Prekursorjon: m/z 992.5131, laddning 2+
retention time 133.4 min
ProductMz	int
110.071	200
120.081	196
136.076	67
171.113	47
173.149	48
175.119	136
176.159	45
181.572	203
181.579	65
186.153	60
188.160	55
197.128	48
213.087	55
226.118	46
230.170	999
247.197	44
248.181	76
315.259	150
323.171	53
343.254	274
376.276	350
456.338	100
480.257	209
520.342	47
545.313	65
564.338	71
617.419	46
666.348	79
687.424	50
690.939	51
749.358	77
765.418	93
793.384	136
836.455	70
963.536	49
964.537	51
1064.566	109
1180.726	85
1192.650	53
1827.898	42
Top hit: (+229.16)-LLSSGFEIDTPDTFGR
Probability correct: 0.90
Calculated mass: 1983.0152 Da; Mass error: -1.8 ppm; Cleavages seen: 7 of 15; Species: Mus musculus; Measured neutral mass: 1983.012 Da; Order not fixed by the main ion series: S3-G5, F6-E7, I8-D9, T10-D12, T13-G15
Peak labels: 175.119 y1, 480.257 y4, 793.384 y7, 343.254 b1, 456.338 b2, 687.424 b5, 963.536 b7, 315.259 a1, 120.081 immonium F, 230.170 tag ion, 964.537 b7 13C

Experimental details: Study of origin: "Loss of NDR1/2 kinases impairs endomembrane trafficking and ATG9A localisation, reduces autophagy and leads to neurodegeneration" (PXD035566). The sample material stems from Mus musculus. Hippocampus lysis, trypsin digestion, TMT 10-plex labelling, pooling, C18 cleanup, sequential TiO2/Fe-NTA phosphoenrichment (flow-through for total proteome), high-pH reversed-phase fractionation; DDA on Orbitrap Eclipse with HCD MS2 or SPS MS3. Sample details: strain: C57BL/6J background; material: hippocampus; time: postnatal day 20; extract: total proteome (phospho-enrichment flow-through), high-pH reversed-phase fraction; tmt mix: 5 control and 5 Ndr1/2 double knockout hippocampi; fraction: high-pH fraction 4. enzyme=trypsin. The instrument was Orbitrap Eclipse, and the fragmentation method was HCD.